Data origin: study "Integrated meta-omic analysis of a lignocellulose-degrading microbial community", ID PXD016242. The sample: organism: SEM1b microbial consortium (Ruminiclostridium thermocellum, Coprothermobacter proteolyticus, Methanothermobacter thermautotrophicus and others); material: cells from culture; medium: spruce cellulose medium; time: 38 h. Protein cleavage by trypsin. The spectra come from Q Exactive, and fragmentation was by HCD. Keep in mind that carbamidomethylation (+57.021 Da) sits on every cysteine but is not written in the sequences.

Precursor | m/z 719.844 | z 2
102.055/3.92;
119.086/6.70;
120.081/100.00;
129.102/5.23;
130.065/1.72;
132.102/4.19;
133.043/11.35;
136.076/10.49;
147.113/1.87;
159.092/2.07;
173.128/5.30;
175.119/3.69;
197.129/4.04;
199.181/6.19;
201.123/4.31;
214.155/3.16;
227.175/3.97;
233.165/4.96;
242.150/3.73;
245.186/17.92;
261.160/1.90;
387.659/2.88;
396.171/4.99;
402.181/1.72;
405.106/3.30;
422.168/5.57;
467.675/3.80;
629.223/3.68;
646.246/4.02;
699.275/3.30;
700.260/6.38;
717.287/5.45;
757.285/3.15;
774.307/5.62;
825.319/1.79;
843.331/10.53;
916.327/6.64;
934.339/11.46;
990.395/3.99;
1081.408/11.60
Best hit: QLCDEAGCFLIL, 99%
Mods: only the fixed ones
Theoretical neutral mass: 1437.6632 Da
Intensity explained: 72%
Cleavages seen: 9 of 11
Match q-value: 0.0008
Organism: Coprothermobacter proteolyticus
Precursor neutral mass: 1437.673 Da
Specificity: one end was not made by the enzyme
Residues the ladder does not order: Q1-L2, D4-E5
Ion assignments: imm E at 102.055 | imm F at 120.081 | y1 at 132.102 | imm C(cam) at 133.043 | a2 at 214.155 | y2-H2O at 227.175 | FL-CO internal at 233.165 | b2 at 242.150 | y2 at 245.186 | FL internal at 261.160 | b3 at 402.181 | CDE internal at 405.106 | b5-NH3 at 629.223 | b5 at 646.246 | b6-H2O at 699.275 | b6-NH3 at 700.260 | b6 at 717.287 | b7-NH3 at 757.285 | b7 at 774.307 | b8-H2O at 916.327 | b8 at 934.339 | b9 at 1081.408